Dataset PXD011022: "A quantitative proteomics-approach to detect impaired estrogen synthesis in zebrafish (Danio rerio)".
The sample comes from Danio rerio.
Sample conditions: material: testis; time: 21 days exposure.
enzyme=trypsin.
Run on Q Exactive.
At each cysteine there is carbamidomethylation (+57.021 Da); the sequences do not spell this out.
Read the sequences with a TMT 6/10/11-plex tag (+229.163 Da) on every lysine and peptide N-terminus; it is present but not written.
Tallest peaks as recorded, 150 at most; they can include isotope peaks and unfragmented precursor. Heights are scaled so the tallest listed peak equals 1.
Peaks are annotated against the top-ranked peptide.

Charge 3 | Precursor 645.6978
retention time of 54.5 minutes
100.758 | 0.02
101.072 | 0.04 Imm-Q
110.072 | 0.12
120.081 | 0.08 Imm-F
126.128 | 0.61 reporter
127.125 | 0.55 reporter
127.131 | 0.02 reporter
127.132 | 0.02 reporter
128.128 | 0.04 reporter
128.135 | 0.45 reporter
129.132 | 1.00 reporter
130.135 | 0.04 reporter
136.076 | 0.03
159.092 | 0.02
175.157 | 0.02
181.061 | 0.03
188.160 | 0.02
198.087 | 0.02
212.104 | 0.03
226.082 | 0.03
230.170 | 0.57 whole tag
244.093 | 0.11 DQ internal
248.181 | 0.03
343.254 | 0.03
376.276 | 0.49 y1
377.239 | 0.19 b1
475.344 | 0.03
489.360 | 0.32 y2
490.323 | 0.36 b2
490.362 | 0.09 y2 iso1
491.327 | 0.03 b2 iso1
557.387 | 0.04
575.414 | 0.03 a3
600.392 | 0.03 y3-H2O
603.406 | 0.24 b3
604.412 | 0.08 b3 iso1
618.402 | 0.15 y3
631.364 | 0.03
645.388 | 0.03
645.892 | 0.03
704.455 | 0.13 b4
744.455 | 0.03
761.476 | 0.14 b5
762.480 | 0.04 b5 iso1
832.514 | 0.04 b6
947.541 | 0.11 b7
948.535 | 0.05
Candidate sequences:
* FLITGADQNQELK, probability 99%
Calculated mass: 1934.0879 Da; Mass error: -8.4 ppm; Explained intensity: 90%; Source protein: Enhancer of mRNA-decapping protein 4 (edc4, Q1LUT1); Residues: 366-378; Taxon: Danio rerio; Neutral mass: 1934.072 Da